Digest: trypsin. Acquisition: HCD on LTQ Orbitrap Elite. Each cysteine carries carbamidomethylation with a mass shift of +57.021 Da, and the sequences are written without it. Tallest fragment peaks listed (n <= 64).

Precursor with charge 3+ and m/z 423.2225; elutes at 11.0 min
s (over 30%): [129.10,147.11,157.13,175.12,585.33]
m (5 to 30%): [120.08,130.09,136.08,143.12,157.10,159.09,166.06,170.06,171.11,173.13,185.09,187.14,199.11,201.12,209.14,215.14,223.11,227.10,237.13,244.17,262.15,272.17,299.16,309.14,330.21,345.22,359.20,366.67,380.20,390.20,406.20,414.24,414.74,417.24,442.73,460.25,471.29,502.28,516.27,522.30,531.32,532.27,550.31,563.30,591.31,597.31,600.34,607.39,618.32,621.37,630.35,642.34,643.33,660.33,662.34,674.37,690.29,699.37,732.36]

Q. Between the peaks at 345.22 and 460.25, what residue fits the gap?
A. Observed 115.03, residue mass 115.03, matched to aspartate (D).

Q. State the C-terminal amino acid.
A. Arginine, R.

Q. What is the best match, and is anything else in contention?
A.
1) VHFSSIHDAVR - 99%

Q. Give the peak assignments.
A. 175.12 [y1], 345.22 [y3], 460.25 [y4], 597.31 [y5], 299.16 [y5(2+)], 442.73 [y8(2+)], 516.27 [y9(2+)], 390.20 [y10(3+)], 237.13 [b2], 209.14 [a2], 120.08 [imm F]